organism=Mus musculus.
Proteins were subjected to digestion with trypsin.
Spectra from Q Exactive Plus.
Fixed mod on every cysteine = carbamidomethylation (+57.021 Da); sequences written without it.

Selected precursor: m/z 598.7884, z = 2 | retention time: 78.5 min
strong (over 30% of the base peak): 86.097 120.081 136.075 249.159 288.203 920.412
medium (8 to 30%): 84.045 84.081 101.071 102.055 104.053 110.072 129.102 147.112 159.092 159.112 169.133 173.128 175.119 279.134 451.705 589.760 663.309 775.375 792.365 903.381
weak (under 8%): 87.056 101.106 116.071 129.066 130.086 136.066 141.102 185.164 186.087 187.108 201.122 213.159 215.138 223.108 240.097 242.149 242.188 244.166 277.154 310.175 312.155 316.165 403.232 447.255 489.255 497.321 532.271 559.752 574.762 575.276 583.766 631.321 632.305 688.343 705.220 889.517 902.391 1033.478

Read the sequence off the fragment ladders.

Charge 2+ and m/z 598.7884 put the neutral mass of the precursor at 1195.562 Da.

We read the y series from the C-terminus, starting from water plus a proton (19.018):
y1 175.119: +156.101 = R
y2 288.203: +113.084 = L/I
y3 403.232: +115.029 = D
y4 532.271: +129.039 = E
y5 663.309: +131.038 = M
y6 792.365: +129.056 = E
y7 920.412: +128.047 = Q
y8 1033.478: +113.066 = L/I
The last y ion falls 163.09 short of MH+, which corresponds to Y

Result: YLQEMEDLR, 1195.554 Da (calculated). These steps cannot tell L from I.

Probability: 90%
Matched peaks: [(84.045, "imm(E-H2O)"), (86.097, "imm(L/I)"), (101.071, "imm(Q)"), (102.055, "imm(E)"), (104.053, "imm(M)"), (136.075, "imm(Y)"), (175.119, "y1"), (242.149, "int(LQ)"), (249.159, "a2"), (277.154, "b2"), (288.203, "y2"), (403.232, "y3"), (451.705, "y7-H2O 2+"), (532.271, "y4"), (663.309, "y5"), (792.365, "y6"), (902.391, "y7-H2O"), (903.381, "y7-NH3"), (920.412, "y7"), (1033.478, "y8")]